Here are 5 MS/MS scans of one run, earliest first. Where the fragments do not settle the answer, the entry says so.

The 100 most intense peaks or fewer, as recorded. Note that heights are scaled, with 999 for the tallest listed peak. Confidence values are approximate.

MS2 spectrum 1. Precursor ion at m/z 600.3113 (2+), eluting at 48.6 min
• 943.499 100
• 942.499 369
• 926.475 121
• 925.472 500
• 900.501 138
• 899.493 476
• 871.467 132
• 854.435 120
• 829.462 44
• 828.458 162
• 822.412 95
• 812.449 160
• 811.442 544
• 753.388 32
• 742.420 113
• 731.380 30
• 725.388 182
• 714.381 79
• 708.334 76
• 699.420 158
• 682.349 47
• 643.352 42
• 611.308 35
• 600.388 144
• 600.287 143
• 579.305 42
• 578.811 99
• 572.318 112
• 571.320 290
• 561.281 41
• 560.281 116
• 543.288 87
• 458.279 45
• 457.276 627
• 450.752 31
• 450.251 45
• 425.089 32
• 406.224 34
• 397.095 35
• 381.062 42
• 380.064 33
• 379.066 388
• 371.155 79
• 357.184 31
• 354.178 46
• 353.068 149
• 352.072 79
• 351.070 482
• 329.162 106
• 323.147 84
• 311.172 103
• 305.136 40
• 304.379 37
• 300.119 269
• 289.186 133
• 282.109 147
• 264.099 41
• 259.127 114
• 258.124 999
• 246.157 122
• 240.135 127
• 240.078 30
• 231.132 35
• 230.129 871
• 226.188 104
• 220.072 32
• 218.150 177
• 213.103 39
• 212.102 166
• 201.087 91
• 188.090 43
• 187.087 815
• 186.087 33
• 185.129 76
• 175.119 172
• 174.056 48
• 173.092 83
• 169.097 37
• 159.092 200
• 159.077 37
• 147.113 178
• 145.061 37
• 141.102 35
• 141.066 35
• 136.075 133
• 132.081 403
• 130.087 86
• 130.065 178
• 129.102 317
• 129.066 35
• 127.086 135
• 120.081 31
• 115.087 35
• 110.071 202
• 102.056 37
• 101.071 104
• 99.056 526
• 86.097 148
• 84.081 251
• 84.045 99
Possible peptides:
* AWAEK[+43.0058]NPAAAK | high
Intensity explained: 43%
Order not fixed by the main ion series: A1-W2, P7-A8
Fragment ions: Imm-E-H2O (84.045), Imm-K-NH3 (84.081), Imm-E (102.056), y1-H2O (129.102), y1-NH3 (130.087), y1 (147.113), Imm-W (159.092), y2 (218.150), a2 (230.129), a2 isotope (231.132), int(PAA) (240.135), b2 (258.124), b2 isotope (259.127), y3 (289.186), int(PAAA) (311.172), b3 (329.162), int(NPAA) (354.178), y5 (457.276), y5 isotope (458.279), y6 (571.320), y6 isotope (572.318), y7-NH3 (725.388), y7 (742.420), y8-NH3 (854.435), y8 (871.467), y9-NH3 (925.472), y9-NH3 isotope (926.475), y9 (942.499), y9 isotope (943.499)

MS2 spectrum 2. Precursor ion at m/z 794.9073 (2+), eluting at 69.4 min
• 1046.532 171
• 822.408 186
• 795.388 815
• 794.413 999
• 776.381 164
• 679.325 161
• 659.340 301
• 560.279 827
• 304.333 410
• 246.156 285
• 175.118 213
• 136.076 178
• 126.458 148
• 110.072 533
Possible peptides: unknown

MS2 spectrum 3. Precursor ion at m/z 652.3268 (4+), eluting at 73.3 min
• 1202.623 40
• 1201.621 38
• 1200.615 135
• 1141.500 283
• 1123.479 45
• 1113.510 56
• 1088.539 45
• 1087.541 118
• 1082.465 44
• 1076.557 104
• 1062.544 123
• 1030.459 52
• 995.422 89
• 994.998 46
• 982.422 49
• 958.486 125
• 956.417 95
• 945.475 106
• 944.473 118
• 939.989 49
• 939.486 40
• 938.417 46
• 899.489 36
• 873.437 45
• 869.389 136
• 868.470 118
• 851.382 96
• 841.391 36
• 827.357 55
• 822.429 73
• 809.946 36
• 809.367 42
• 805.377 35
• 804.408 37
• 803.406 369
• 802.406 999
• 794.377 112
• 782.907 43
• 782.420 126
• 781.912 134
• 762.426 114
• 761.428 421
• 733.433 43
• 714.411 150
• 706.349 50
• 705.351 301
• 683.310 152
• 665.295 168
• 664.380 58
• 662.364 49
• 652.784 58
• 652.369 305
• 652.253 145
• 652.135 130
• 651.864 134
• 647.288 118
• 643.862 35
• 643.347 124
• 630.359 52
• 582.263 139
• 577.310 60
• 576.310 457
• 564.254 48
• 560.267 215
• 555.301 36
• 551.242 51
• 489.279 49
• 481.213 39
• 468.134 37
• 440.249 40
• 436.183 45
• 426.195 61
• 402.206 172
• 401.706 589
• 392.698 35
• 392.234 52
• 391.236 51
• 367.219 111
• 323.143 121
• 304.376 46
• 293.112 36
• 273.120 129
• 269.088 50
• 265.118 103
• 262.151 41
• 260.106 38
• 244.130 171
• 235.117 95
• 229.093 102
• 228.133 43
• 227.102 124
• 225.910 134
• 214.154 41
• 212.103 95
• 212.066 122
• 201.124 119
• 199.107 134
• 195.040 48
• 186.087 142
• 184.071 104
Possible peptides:
* NNGSEVQSLDPHKIEGVPESNVSR[+14.0157] | very low
Fragment ions: b2-NH3 (212.066), b2 (229.093), b3-NH3 (269.088), y7-H2O 2+ (392.698), y7 2+ (401.706), y7 2+ isotope (402.206), y4 (489.279), y5 (576.310), y5 isotope (577.310), int(PHKIEG) (662.364), y6 (705.351), y6 isotope (706.349), y14 2+ (781.912), y14 2+ isotope (782.420), y7 (802.406), y7 isotope (803.406), y7 2nd isotope (804.408), y17 2+ (939.486), y17 2+ isotope (939.989), y9 (958.486), y18-NH3 2+ (994.998), y10 (1087.541), y10 isotope (1088.539), a11 (1113.510), b11 (1141.500), y11 (1200.615), y11 isotope (1201.621), y11 2nd isotope (1202.623)

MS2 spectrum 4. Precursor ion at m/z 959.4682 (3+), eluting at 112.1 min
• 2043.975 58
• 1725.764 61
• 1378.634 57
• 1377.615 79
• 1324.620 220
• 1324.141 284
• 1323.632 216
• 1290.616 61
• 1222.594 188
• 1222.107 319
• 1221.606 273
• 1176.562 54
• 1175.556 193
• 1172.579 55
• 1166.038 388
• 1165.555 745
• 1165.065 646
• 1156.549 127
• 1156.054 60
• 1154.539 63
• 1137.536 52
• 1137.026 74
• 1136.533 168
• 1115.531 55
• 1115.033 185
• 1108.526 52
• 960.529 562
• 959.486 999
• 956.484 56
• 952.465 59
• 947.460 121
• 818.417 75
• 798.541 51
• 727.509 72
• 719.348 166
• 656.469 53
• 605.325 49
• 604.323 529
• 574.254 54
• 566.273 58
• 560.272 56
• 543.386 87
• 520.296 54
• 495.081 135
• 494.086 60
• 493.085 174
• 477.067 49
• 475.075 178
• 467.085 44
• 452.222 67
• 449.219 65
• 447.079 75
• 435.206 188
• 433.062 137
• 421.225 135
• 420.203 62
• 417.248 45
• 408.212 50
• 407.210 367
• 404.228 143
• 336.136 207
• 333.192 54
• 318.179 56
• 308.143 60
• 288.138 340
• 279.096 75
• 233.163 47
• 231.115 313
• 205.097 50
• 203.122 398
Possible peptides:
* VMGFIGGTSDRPAPISDK[+100.0160]EVDAIMNR | high
Intensity explained: 50%
Order not fixed by the main ion series: V1-M2, G7-D10, R11-I15, M24-R26
Fragment ions: a2 (203.122), int(GF) (205.097), b2 (231.115), b3 (288.138), int(GFI) (318.179), int(MGF) (336.136), a4 (407.210), a4 isotope (408.212), y3 (420.203), b4 (435.206), int(MGFI) (449.219), y5 (604.323), y5 isotope (605.325), y6 (719.348), y7 (818.417), y8 (947.460), y16 2+ (956.484), y20 2+ (1136.533), y20 2+ isotope (1137.026), y20 2+ 2nd isotope (1137.536), y21-H2O 2+ (1156.054), y21-NH3 2+ (1156.549), y21 2+ (1165.065), b22 2+ (1172.579), y9 (1175.556), y9 isotope (1176.562), y22 2+ (1221.606), y22 2+ isotope (1222.107), y10 (1290.616), y24 2+ (1323.632), y24 2+ isotope (1324.141), y11 (1377.615)

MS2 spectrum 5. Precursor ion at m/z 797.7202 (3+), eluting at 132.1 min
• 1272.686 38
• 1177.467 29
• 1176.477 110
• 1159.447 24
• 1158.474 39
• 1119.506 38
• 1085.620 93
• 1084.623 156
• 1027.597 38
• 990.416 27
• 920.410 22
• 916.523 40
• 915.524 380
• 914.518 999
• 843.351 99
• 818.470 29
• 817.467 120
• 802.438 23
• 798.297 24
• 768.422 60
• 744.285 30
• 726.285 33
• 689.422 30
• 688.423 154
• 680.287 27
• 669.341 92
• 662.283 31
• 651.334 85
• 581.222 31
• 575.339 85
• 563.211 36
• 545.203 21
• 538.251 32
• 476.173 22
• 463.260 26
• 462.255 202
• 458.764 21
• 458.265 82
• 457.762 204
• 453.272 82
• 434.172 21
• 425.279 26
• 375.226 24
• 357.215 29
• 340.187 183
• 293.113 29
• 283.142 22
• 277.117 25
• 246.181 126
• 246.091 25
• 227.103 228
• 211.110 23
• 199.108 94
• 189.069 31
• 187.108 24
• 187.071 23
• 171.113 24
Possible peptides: unknown

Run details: Digestion of the proteins employed trypsin. Measured on Q Exactive HF (HCD).